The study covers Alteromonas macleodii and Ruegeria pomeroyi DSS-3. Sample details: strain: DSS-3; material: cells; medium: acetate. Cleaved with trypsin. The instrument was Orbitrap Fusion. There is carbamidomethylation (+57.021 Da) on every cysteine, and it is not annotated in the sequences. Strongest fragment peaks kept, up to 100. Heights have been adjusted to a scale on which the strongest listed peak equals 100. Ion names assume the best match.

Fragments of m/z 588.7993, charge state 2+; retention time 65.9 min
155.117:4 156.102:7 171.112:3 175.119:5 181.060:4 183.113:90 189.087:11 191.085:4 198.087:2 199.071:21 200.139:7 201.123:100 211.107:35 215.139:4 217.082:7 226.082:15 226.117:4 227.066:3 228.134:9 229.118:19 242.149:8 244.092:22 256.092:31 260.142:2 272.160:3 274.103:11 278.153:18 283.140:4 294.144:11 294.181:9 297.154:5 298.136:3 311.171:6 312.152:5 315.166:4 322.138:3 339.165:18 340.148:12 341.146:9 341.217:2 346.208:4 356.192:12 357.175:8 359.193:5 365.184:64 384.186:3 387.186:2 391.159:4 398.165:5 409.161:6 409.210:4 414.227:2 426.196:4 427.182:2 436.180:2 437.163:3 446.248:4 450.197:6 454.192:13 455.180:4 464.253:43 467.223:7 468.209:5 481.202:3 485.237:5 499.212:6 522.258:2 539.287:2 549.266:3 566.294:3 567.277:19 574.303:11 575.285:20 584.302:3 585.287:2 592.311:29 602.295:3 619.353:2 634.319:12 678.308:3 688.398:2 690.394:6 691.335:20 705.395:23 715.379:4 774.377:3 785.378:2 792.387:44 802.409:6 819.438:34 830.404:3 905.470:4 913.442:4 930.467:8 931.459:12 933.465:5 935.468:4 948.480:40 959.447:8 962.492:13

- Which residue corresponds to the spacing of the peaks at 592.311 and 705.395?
  For a gap of 113.084, the match is leucine or isoleucine (L/I), with residue mass 113.084.

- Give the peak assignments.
  278.15: y2 +MK | 365.18: y3 +S | 464.25: y4 +V | 592.31: y5 +Q | 705.40: y6 +L | 819.44: y7 +N | 948.48: y8 +E | 229.12: b2 +EV | 585.29: b5 +ENL | 260.14: y2-H2O | 574.30: y5-H2O | 575.29: y5-NH3 | 802.41: y7-NH3 | 930.47: y8-H2O | 931.46: y8-NH3 | 211.11: b2-H2O | 340.15: b3-H2O | 454.19: b4-H2O | 455.18: b4-NH3 | 567.28: b5-H2O | 201.12: a2 | 200.14: internal-NL-CO | 226.08: internal-EN-H2O | 228.13: internal-NL | 242.15: internal-LQ | 244.09: internal-EN | 297.15: internal-QVS-H2O | 315.17: internal-QVS | 339.17: internal-ENL-H2O | 341.22: internal-LQV | 356.19: internal-NLQ | 357.18: internal-ENL | 485.24: internal-ENLQ

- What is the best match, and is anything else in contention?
  1. EVENLQVSMK (prob. 99%)
Further peaks fit a co-eluting peptide: DTGITGPQDFK (2+, m/z 589.79): 217.08: b2 | 274.10: b3 | 294.18: y2 | 387.19: b4 | 409.21: y3 | 634.32: y5 | 691.34: y6 | 792.39: y7 | 905.47: y8 | 962.49: y9